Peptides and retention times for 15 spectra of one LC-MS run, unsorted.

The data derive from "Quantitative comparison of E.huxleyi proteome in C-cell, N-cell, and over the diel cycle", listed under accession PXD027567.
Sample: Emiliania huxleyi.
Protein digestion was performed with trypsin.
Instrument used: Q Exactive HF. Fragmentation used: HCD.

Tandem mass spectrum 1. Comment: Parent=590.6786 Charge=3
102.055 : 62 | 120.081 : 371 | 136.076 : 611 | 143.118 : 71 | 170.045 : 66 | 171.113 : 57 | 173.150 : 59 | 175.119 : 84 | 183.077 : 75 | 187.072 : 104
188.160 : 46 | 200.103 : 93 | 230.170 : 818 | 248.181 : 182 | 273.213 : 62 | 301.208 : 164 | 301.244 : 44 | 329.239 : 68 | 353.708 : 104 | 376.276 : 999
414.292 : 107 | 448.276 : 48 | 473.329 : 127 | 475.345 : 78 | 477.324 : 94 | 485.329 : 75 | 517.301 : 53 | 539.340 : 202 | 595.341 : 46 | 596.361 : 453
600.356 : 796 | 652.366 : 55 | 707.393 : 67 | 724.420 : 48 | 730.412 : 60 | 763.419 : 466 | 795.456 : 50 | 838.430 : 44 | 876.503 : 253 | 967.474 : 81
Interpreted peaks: y1 +K[+229.1629] (376.276) | y2 +Y (539.340) | y3 +G (596.361) | y4 +Q (724.420) | y5 +A (795.456) | b1 +[+229.1629]-A (301.208) | b2 +L (414.292) | b3 +A (485.329) | b4 +D (600.356) | b5 +Y (763.419) | b6 +L (876.503) | y4-NH3 (707.393) | a1 (273.213) | int(VA-CO) (143.118) | int(VA) (171.113) | int(AD) (187.072) | int(AQ) (200.103) | immonium Y (136.076) | cleaved tag (230.170)
Suggested sequence: [+229.1629]-ALADYLVAQGYK[+229.1629] (very high)
Elution time: 184.0 minutes

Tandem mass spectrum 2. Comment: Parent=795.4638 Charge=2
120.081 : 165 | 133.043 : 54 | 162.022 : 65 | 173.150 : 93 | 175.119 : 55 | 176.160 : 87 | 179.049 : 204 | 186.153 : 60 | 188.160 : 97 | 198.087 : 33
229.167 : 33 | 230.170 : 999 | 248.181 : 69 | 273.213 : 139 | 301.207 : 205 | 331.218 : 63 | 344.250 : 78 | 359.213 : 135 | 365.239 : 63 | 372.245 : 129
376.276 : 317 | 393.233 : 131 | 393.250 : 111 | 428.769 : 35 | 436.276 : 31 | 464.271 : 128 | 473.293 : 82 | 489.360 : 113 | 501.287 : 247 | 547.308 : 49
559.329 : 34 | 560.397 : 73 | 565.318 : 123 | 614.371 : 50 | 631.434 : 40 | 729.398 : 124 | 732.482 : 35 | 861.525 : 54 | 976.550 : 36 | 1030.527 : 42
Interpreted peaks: y1 +K[+229.1629] (376.276) | y2 +L (489.360) | y3 +A (560.397) | y4 +A (631.434) | y5 +T (732.482) | y6 +E (861.525) | y7 +D (976.550) | b1 +[+229.1629]-A (301.207) | b2 +A (372.245) | b3 +E (501.287) | b4 +I (614.371) | b5 +D (729.398) | b8 +ETA (1030.527) | a1 (273.213) | a2 (344.250) | a3 (473.293) | cleaved tag (230.170)
Suggested sequence: [+229.1629]-AAEIDETAALK[+229.1629] (very high)
Elution time: 116.9 minutes

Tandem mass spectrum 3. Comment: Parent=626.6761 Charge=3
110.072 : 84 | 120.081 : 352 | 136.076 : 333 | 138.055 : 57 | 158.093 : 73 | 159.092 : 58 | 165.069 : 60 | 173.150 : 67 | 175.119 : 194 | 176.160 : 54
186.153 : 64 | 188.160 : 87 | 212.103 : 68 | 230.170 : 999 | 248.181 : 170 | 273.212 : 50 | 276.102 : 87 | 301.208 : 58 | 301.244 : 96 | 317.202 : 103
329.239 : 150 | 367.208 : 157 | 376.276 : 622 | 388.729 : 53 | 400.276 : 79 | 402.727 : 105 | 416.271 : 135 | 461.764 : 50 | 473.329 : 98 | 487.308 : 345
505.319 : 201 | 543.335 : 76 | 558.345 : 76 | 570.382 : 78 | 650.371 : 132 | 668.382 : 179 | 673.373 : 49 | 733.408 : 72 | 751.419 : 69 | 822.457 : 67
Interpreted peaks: y1 +K[+229.1629] (376.276) | y2 +E (505.319) | y3 +Y (668.382) | b1 +[+229.1629]-S (317.202) | b2 +V (416.271) | b3 +A (487.308) | b4 +Y (650.371) | b5 +T (751.419) | b6 +A (822.457) | b5-H2O (733.408) | immonium Y (136.076) | cleaved tag (230.170)
Suggested sequence: [+229.1629]-SVAYTAM[+15.9949]QLYEK[+229.1629] (very high)
Elution time: 144.0 minutes

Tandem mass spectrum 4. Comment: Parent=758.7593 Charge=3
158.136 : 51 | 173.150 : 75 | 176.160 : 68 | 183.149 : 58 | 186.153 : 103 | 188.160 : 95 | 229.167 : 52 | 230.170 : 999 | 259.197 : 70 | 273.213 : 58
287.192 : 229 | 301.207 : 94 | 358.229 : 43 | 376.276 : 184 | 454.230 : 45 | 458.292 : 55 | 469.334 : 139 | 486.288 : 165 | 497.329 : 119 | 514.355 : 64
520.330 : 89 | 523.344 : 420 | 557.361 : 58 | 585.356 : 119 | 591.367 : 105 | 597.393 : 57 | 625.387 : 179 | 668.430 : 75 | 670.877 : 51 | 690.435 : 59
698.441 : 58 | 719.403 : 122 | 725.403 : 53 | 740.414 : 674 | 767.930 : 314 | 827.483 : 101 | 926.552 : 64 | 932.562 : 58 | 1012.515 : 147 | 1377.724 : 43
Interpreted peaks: y1 +K[+229.1629] (376.276) | y2 +F (523.344) | y4 +SD (725.403) | y7++ +K[+229.1629]EE (670.877) | y8++ +P (719.403) | y9++ +P (767.930) | b1 +[+229.1629]-G (287.192) | b3 +PL (497.329) | b4 +Q (625.387) | b5 +D (740.414) | a1 (259.197) | a3 (469.334) | a4 (597.393) | int(PLQD) (454.230) | cleaved tag (230.170)
Suggested sequence: [+229.1629]-GPLQDPPK[+229.1629]EESDFK[+229.1629] (very high)
Likely co-fragmented peptide: [+229.1629]-AGQVLEVAGSK[+229.1629], 2+, precursor 758.96. Ions: b2 (358.229) | b3 (486.288) | y3 (520.330) | b4 (585.356) | y4 (591.367) | y5 (690.435) | b5 (698.441) | b6 (827.483) | b7 (926.552) | y7 (932.562)
Elution time: 112.0 minutes

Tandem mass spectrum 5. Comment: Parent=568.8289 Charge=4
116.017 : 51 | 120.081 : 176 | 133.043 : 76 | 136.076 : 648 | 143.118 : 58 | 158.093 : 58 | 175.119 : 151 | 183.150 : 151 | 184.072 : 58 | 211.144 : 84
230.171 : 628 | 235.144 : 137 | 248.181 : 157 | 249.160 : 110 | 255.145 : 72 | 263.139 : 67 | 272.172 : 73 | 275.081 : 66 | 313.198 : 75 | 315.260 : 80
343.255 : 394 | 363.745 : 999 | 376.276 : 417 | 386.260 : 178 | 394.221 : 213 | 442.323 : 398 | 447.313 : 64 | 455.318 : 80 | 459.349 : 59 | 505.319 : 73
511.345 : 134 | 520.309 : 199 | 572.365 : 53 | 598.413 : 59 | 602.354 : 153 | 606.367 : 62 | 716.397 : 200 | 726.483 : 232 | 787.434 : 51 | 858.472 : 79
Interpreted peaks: y1 +R (175.119) | y2 +P (272.172) | y4 +PK[+229.1629] (726.483) | y4++ (363.745) | y7++ +PTD (520.309) | b1 +[+229.1629]-L (343.255) | b2 +V (442.323) | b3 +C[+57.0215] (602.354) | b4 +N (716.397) | b5 +A (787.434) | b6 +A (858.472) | y1-NH3 (158.093) | y2-NH3 (255.145) | a1 (315.260) | int(LP-CO) (183.150) | int(LP) (211.144) | int(VY-CO) (235.144) | int(VY) (263.139) | int(C[+57.0215]N) (275.081) | int(PK[+229.1629]) (455.318) | immonium C(cam) (133.043) | immonium Y (136.076) | cleaved tag (230.171)
Suggested sequence: [+229.1629]-LVC[+57.0215]NAAVYLPTDPK[+229.1629]PR (very high)
Elution time: 158.5 minutes

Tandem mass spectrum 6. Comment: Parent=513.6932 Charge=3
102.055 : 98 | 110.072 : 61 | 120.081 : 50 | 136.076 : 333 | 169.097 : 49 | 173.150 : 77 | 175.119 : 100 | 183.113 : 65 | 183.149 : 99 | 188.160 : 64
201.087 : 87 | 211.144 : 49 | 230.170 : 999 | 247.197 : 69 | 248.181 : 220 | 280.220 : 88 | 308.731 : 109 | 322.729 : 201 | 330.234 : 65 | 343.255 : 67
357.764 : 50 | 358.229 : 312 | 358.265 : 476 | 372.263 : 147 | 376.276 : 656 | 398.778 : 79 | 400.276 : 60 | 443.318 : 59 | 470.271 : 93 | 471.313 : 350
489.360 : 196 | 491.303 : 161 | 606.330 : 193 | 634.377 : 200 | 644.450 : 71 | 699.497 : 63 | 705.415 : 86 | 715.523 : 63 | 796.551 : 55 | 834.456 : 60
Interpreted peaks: y1 +K[+229.1629] (376.276) | y2 +I (489.360) | y4 +PI (699.497) | y5 +P (796.551) | y5++ (398.778) | b2 +[+229.1629]-K[+229.1629]G (644.450) | b2++ (322.729) | b3++ +V (372.263) | y1-H2O (358.265) | a3 (715.523) | cleaved tag (230.170)
Suggested sequence: [+229.1629]-K[+229.1629]GVPPIIK[+229.1629] (very high)
Elution time: 103.2 minutes

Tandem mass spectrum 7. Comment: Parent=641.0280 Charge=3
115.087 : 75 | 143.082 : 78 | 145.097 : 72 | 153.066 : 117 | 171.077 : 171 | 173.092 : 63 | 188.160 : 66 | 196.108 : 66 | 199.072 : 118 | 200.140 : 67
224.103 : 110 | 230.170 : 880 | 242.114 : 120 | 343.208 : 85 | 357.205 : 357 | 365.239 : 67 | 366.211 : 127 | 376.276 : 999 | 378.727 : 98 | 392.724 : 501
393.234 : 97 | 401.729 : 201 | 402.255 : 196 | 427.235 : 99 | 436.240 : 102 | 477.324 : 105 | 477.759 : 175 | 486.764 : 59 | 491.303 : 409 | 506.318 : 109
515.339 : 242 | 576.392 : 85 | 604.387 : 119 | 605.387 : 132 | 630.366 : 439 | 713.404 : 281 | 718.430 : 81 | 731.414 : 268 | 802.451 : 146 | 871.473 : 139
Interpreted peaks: y1 +K[+229.1629] (376.276) | y2 +D (491.303) | y3 +L (604.387) | y4 +N (718.430) | b2 +[+229.1629]-TA (402.255) | b3 +L (515.339) | b4 +D (630.366) | b5 +T (731.414) | b6 +A (802.451) | b5-H2O (713.404) | b7-H2O (871.473) | int(AA-CO) (115.087) | int(AA) (143.082) | int(TA-CO) (145.097) | int(TA) (173.092) | cleaved tag (230.170)
Suggested sequence: [+229.1629]-TALDTASTAAANLDK[+229.1629] (very high)
Elution time: 142.4 minutes

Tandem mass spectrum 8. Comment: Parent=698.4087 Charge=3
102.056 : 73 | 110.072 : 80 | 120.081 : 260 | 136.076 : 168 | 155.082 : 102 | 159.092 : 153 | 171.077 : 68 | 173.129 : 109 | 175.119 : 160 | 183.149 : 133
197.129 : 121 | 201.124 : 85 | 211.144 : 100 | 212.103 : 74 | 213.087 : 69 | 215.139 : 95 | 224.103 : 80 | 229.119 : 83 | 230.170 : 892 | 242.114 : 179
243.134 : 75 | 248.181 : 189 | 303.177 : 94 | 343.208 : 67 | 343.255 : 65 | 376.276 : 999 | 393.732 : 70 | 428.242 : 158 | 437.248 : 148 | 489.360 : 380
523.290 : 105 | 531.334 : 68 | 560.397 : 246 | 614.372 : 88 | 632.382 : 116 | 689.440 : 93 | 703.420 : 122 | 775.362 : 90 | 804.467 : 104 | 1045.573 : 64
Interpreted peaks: y1 +K[+229.1629] (376.276) | y2 +L (489.360) | y3 +A (560.397) | y4 +E (689.440) | b3 +[+229.1629]-TLS (531.334) | b4 +T (632.382) | b5 +A (703.420) | b6 +T (804.467) | b4-H2O (614.372) | b9-H2O (1045.573) | immonium E (102.056) | cleaved tag (230.170)
Suggested sequence: [+229.1629]-TLSTATSATVELEALK[+229.1629] (very high)
Elution time: 187.6 minutes

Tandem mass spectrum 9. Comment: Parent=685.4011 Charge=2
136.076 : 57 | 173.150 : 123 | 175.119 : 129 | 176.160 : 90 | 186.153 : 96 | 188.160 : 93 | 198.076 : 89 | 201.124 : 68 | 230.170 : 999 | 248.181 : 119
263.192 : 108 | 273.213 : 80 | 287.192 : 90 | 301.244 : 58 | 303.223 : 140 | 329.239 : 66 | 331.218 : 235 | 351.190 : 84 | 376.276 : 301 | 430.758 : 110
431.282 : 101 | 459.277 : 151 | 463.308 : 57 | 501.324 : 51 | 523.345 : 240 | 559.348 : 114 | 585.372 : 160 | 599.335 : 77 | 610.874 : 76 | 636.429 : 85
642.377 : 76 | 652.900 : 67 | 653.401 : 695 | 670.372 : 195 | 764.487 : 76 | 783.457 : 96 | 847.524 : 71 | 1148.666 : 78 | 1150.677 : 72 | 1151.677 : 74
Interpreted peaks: y1 +K[+229.1629] (376.276) | y2 +F (523.345) | y3 +I (636.429) | y5 +GA (764.487) | b1 +[+229.1629]-T (331.218) | b2 +Q (459.277) | y6-CH4SO (847.524) | b4-CH4SO (599.335) | b5-CH4SO (670.372) | b6-CH4SO (783.457) | a1 (303.223) | a2 (431.282) | prec-CH4SO++ (653.401) | cleaved tag (230.170)
Suggested sequence: [+229.1629]-TQM[+15.9949]GAIFK[+229.1629] (very high)
Elution time: 78.2 minutes

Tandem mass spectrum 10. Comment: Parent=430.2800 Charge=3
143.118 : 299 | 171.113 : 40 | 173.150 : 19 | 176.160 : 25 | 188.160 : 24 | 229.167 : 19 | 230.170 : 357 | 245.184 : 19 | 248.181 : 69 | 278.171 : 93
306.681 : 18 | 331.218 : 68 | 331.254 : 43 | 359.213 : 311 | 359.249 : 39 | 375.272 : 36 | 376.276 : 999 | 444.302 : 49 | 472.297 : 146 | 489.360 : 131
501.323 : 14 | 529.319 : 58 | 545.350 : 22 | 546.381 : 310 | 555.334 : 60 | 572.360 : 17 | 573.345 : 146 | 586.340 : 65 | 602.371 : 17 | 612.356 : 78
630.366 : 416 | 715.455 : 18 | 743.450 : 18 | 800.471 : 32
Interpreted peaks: y1 +K[+229.1629] (376.276) | y2 +L (489.360) | y2++ (245.184) | y3 +G (546.381) | b1 +[+229.1629]-E (359.213) | b2 +L (472.297) | b3 +T (573.345) | b4 +G (630.366) | b5 +L (743.450) | b6 +G (800.471) | y1-NH3 (359.249) | b3-H2O (555.334) | b4-H2O (612.356) | a1 (331.218) | a2 (444.302) | a3 (545.350) | a4 (602.371) | a5 (715.455) | int(GL-CO) (143.118) | int(GL) (171.113) | cleaved tag (230.170)
Suggested sequence: [+229.1629]-ELTGLGLK[+229.1629] (very high)
Elution time: 142.4 minutes

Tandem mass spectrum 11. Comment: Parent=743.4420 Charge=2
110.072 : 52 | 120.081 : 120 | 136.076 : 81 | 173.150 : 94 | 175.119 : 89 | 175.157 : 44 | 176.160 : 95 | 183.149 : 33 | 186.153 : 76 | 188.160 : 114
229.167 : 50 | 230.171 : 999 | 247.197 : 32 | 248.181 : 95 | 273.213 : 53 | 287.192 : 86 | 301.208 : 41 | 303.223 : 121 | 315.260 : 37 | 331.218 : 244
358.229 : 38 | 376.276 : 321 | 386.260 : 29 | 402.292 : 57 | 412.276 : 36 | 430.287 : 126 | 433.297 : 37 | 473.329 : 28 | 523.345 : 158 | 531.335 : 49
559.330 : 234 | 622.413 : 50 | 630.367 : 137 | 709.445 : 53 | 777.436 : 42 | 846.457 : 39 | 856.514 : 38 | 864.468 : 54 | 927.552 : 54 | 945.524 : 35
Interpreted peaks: y1 +K[+229.1629] (376.276) | y2 +F (523.345) | y3 +V (622.413) | y4 +S (709.445) | y5 +F (856.514) | y6 +A (927.552) | b1 +[+229.1629]-T (331.218) | b2 +V (430.287) | b3 +E (559.330) | b4 +A (630.367) | b5 +F (777.436) | b6 +S (864.468) | b2-H2O (412.276) | b6-H2O (846.457) | b7-H2O (945.524) | a1 (303.223) | a2 (402.292) | a3 (531.335) | immonium F (120.081) | cleaved tag (230.171)
Suggested sequence: [+229.1629]-TVEAFSVFK[+229.1629] (very high)
Elution time: 174.6 minutes

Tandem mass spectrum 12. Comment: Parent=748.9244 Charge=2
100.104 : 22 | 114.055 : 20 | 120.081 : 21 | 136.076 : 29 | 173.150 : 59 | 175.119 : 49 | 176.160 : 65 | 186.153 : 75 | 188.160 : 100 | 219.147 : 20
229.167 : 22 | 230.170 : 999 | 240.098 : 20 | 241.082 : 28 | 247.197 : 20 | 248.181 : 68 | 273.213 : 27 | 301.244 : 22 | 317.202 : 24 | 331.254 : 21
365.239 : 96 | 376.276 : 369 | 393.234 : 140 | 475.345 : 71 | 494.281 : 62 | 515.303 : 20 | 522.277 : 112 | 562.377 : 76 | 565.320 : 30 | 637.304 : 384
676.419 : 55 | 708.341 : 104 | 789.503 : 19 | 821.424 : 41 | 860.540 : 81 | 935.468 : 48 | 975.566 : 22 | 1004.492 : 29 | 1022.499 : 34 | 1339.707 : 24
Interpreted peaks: y1 +K[+229.1629] (376.276) | y2 +V (475.345) | y3 +S (562.377) | y4 +N (676.419) | y5 +L (789.503) | y6 +A (860.540) | y7 +D (975.566) | b1 +[+229.1629]-Y (393.234) | b2 +E (522.277) | b3 +D (637.304) | b4 +A (708.341) | b5 +L (821.424) | b6 +N (935.468) | b7 +S (1022.499) | b7-H2O (1004.492) | a1 (365.239) | a2 (494.281) | immonium Y (136.076) | cleaved tag (230.170)
Suggested sequence: [+229.1629]-YEDALNSVK[+229.1629] (very high)
Elution time: 117.1 minutes

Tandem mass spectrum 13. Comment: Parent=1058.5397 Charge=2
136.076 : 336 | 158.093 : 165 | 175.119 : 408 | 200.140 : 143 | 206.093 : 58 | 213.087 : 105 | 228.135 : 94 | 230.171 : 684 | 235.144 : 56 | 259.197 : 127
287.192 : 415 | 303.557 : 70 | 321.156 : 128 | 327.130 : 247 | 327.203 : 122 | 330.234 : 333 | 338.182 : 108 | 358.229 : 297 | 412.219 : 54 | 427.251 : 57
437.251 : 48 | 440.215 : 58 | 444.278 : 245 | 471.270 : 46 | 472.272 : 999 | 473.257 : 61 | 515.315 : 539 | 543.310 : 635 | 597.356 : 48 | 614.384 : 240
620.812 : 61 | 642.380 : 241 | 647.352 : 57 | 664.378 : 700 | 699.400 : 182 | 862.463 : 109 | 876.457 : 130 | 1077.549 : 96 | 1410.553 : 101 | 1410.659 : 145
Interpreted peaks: y1 +R (175.119) | y2 +Y (338.182) | y3 +V (437.251) | y5 +NL (664.378) | y7 +PD (876.457) | b1 +[+229.1629]-G (287.192) | b2 +A (358.229) | b3 +N (472.272) | b4 +A (543.310) | b5 +V (642.380) | b6 +G (699.400) | b7 +Y (862.463) | b9 +TN (1077.549) | y1-NH3 (158.093) | y2-NH3 (321.156) | y5-NH3 (647.352) | a1 (259.197) | a2 (330.234) | a3 (444.278) | a4 (515.315) | a5 (614.384) | int(NL-CO) (200.140) | int(PD) (213.087) | int(NL) (228.135) | int(PDN) (327.130) | int(NLV) (327.203) | int(PDNL) (440.215) | immonium Y (136.076) | cleaved tag (230.171)
Suggested sequence: [+229.1629]-GANAVGYTNYPDNLVYR (very high)
Elution time: 139.5 minutes

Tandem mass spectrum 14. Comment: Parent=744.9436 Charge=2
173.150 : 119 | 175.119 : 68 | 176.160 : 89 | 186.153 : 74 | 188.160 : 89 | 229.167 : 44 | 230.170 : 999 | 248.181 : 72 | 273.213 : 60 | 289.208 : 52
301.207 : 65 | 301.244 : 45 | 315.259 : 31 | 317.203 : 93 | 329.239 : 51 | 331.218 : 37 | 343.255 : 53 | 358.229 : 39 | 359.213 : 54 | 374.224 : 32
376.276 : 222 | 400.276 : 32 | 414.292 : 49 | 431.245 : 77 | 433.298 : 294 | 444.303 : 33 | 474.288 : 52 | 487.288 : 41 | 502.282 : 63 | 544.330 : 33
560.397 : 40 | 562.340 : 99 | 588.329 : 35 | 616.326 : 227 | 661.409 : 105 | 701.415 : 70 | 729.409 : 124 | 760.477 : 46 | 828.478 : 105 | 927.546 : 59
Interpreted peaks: y1 +K[+229.1629] (376.276) | y2 +G (433.298) | y3 +E (562.340) | y4 +V (661.409) | y5 +V (760.477) | b1 +[+229.1629]-S (317.203) | b2 +G (374.224) | b3 +G (431.245) | b4 +A (502.282) | b5 +N (616.326) | b6 +L (729.409) | b7 +V (828.478) | b8 +V (927.546) | y3-H2O (544.330) | a1 (289.208) | a4 (474.288) | a5 (588.329) | a6 (701.415) | cleaved tag (230.170)
Suggested sequence: [+229.1629]-SGGANLVVEGK[+229.1629] (very high)
Elution time: 80.1 minutes

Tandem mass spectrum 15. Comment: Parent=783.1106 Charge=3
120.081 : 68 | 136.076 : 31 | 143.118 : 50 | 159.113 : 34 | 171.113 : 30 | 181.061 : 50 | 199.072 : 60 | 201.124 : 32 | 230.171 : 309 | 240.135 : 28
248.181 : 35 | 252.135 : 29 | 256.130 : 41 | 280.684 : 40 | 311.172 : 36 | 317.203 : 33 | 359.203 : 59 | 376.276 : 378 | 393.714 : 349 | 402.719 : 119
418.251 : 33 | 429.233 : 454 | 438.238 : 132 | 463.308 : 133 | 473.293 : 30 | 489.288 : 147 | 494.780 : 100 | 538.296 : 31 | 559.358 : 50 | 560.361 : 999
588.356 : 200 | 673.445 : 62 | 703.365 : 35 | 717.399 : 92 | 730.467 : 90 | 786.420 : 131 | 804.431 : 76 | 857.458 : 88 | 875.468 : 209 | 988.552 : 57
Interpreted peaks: y1 +K[+229.1629] (376.276) | y2 +S (463.308) | y3 +P (560.361) | y3++ (280.684) | y4 +L (673.445) | y5 +G (730.467) | b1 +[+229.1629]-S (317.203) | b2 +T (418.251) | b3 +A (489.288) | b4 +V (588.356) | b5 +E (717.399) | b6 +S (804.431) | b7 +A (875.468) | b8 +L (988.552) | b6-H2O (786.420) | b7-H2O (857.458) | int(AV-CO) (143.118) | int(AV) (171.113) | int(LS) (201.124) | cleaved tag (230.171)
Suggested sequence: [+229.1629]-STAVESALSSVADGLGLPSK[+229.1629] (very high)
Elution time: 225.0 minutes